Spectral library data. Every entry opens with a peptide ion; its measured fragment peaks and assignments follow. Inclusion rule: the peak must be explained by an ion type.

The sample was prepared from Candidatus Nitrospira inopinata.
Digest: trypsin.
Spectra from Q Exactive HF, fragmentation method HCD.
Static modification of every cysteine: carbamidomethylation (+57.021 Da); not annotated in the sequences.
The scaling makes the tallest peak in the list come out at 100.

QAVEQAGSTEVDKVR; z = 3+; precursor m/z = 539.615
172.108	37	a2
175.119	100	y1
182.093	39	b2-H2O
200.103	38	b2
282.145	37	b3-NH3
402.283	61	y3
423.739	30	y7 2+
467.253	30	y8 2+
495.765	57	y9 2+
517.311	70	y4
531.284	87	y10 2+
533.611	44	parent-H2O 3+
586.308	33	y11-H2O 2+
586.803	58	y11-NH3 2+
595.313	27	y11 2+
616.378	87	y5
650.831	43	y12-H2O 2+
745.418	70	y6
846.470	58	y7
933.502	29	y8
990.521	69	y9
1061.561	47	y10
Estimated probability: 99%